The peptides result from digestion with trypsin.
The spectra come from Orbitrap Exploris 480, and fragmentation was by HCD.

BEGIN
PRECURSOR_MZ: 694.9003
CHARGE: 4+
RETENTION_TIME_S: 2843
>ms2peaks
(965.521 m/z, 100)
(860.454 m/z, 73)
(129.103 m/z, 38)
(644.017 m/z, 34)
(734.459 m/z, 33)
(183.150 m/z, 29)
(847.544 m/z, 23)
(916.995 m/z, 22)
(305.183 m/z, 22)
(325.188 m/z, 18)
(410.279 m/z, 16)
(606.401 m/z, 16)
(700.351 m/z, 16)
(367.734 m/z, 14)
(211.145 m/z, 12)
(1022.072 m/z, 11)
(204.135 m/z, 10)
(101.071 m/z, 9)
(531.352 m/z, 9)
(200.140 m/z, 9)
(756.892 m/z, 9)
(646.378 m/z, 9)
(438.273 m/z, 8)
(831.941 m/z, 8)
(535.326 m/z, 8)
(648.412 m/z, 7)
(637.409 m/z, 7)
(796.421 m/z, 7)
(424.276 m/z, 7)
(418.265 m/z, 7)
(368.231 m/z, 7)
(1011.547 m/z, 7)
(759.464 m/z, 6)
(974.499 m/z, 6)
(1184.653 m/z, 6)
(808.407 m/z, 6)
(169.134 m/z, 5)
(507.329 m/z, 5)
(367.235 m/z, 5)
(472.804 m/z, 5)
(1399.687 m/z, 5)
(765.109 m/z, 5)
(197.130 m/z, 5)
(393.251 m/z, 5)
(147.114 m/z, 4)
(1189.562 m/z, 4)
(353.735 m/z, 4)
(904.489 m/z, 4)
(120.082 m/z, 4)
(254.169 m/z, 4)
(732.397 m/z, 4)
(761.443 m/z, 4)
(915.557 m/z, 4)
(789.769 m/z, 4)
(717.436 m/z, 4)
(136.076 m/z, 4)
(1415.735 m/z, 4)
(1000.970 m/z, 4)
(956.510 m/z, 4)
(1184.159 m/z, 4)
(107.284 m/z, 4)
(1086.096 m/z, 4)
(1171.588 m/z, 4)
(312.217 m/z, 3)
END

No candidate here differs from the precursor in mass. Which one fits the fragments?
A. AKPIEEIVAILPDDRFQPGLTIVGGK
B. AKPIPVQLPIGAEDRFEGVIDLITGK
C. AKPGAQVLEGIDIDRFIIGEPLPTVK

Candidate B, AKPIPVQLPIGAEDRFEGVIDLITGK.

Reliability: 99%
Labelled peaks:
Imm-Q 101.071
Imm-F 120.082
y1-H2O 129.103
y1 147.114
internal PI-CO 183.150
b4-NH3++ 197.130
b2 200.140
y2 204.135
internal PI 211.145
b5++ 254.169
y3 305.183
internal PVQ 325.188
b7++ 367.734
b4-NH3 393.251
b4 410.279
y4 418.265
b8++ 424.276
internal IPVQ 438.273
b9++ 472.804
b5 507.329
y5 531.352
internal PIPVQ 535.326
b6 606.401
y18+++ 644.017
y6 646.378
internal PIPVQL 648.412
b7-NH3 717.436
b7 734.459
y7 759.464
y22+++ 789.769
y14++ 796.421
y15++ 831.941
b8 847.544
y16++ 860.454
y9 915.557
y17++ 916.995
y18-H2O++ 956.510
y18++ 965.521
y19++ 1022.072
y20++ 1086.096
y22++ 1184.159
y22++ iso1 1184.653